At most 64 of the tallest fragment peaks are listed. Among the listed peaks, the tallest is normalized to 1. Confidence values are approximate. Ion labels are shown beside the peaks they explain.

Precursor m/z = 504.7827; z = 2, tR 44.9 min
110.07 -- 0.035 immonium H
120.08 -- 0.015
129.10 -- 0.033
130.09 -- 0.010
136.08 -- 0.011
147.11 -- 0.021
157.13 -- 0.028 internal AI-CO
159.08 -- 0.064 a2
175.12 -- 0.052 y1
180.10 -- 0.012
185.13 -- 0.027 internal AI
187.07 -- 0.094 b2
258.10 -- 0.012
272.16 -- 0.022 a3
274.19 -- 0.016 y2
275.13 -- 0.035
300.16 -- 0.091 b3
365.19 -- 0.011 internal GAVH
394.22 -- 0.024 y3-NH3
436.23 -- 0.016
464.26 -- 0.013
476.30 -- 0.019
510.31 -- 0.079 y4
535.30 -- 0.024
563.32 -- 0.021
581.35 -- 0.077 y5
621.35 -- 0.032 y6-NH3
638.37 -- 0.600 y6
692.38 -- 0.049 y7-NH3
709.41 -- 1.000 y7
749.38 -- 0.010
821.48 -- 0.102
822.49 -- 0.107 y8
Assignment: DAIAGAVHVR
Probability correct: 99%
Modifications: none
Formula: C43H73N15O13
Calculated mass: 1007.5512 Da
Precursor error: -0.4 ppm
Cleavages seen: 7 of 9
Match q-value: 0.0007
Residues whose order the peaks leave open: D1-A2, V7-H8

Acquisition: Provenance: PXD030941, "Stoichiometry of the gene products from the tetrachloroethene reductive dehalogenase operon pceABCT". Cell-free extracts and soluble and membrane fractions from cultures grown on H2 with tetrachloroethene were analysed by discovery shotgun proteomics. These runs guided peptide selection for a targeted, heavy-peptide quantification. The protease used was trypsin. For these measurements the instrument was Orbitrap Exploris 480.